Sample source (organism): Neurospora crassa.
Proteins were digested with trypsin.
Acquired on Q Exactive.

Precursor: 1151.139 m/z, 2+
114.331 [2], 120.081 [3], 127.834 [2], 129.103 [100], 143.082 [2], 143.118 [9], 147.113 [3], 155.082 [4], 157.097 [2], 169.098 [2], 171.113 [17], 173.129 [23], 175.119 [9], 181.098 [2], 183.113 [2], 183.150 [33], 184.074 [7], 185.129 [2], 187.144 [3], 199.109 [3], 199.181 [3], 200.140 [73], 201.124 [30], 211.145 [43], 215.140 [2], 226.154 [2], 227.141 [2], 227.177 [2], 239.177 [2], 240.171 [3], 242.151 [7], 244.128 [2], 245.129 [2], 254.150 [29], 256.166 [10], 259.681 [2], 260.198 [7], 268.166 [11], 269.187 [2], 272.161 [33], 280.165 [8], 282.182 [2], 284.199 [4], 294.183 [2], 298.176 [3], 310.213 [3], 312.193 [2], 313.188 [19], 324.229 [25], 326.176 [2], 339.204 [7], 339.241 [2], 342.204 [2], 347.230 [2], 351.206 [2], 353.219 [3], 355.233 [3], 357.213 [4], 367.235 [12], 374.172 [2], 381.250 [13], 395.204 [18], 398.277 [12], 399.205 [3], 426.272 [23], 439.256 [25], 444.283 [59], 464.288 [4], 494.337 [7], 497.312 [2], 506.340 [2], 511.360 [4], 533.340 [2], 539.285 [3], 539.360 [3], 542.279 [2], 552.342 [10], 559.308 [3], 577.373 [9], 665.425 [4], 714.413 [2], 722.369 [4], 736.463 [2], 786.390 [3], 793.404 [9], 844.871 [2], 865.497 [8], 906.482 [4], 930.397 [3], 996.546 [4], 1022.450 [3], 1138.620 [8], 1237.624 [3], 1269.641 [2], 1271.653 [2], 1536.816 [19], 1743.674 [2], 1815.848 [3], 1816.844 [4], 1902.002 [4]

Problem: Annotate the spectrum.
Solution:
y1	147.113
y2	260.198
y3	347.230
y4	444.283
y5	559.308
y6	722.369
y7	793.404
y8	906.482
y11	1237.624
y17	1902.002
b2	201.124
b3	272.161
b5	497.312
y1-18	129.103
y4-18	426.272
y5-17	542.279
b2-18	183.113
b3-18	254.150
a2	173.129
int PSL-18	280.165
int PSL	298.176
int PIL	324.229
int KPI	339.241
int ILD	342.204
int EMI	374.172
int PILD	439.256
int PILDI	552.342
int PILDIL	665.425

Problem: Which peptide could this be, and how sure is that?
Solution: TVAKPILDILAEMIAYDPSLK - 0.99

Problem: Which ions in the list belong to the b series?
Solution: b2, b3 and b5.

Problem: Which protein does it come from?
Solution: Mitochondrial import receptor subunit tom20 (tom20, P35848), residues 134 to 154.

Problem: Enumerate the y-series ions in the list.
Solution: y1, y2, y3, y4, y5, y6, y7, y8, y11 and y17.